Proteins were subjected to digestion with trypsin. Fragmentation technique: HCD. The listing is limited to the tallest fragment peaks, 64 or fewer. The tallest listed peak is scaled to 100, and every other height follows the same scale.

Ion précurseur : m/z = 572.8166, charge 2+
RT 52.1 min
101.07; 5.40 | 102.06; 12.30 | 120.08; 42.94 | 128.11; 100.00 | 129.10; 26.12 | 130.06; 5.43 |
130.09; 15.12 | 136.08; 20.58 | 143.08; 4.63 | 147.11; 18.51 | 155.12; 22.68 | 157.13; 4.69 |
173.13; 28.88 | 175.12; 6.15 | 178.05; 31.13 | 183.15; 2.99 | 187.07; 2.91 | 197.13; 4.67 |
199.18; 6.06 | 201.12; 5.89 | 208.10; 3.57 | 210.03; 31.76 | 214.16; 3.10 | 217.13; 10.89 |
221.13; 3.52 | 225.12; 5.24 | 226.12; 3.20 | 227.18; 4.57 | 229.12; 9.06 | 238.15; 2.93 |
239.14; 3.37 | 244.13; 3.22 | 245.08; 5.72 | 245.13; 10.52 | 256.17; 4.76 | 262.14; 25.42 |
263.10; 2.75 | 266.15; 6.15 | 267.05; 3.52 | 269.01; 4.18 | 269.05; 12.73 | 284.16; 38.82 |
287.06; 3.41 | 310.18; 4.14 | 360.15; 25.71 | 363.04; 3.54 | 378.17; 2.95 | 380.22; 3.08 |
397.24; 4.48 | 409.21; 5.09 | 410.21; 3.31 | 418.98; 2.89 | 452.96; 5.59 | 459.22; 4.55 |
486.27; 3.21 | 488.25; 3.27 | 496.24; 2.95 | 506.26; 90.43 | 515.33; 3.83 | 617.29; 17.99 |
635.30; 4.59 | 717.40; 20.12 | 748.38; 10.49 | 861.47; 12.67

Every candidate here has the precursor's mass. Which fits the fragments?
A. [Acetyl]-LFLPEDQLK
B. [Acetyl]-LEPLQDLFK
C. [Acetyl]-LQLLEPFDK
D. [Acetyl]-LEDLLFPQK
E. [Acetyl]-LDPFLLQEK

C - [Acetyl]-LQLLEPFDK. b and y ions with a match: 1 for A, 1 for B, 9 for C, 1 for D and 1 for E.

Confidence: 99%
Peaks accounted for: y1 147.11 | y2 262.14 | y3 409.21 | y4 506.26 | y5 635.30 | y6 748.38 | y7 861.47 | b2 284.16 | b3 397.24 | y1-H2O 129.10 | y1-NH3 130.09 | y2-H2O 244.13 | y4-H2O 488.25 | y5-H2O 617.29 | y8-H2O++ 486.27 | b2-H2O 266.15 | b3-NH3 380.22 | a1 128.11 | a2 256.17 | int(LL-CO) 199.18 | int(PF-CO) 217.13 | int(LL) 227.18 | int(PF) 245.13 | int(FD) 263.10 | int(PFD) 360.15 | Q immonium 101.07 | E immonium 102.06 | F immonium 120.08